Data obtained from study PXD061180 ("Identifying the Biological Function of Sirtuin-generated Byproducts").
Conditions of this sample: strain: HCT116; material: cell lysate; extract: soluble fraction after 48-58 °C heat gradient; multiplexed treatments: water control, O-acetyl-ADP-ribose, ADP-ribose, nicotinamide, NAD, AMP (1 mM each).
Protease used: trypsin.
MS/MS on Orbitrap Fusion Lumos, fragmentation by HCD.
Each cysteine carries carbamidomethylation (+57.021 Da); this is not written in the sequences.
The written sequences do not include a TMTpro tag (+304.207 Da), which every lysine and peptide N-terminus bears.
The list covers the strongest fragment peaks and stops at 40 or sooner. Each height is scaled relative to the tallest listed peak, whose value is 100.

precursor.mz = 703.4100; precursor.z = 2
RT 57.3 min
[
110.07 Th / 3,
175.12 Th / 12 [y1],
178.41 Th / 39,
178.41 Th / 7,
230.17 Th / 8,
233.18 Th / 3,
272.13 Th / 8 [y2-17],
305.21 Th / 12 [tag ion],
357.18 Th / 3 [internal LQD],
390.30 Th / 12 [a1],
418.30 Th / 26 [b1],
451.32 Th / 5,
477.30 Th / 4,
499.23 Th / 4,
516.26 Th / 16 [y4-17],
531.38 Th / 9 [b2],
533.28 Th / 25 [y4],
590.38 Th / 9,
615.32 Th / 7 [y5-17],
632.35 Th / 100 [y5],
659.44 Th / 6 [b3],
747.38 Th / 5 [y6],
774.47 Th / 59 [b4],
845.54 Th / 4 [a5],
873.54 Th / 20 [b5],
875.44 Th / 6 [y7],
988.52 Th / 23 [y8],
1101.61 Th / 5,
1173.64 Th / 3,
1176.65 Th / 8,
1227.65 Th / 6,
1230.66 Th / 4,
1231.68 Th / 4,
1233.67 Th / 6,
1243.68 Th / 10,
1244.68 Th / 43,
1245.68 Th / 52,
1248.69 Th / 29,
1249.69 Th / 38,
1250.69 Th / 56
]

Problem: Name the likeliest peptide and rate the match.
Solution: ILQDVPFNR
Confidence in the match: 0.99

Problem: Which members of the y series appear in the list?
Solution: y1, y4, y5, y6, y7 and y8.

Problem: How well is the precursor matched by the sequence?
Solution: Calculated m/z: 703.4098; error: +0.3 ppm.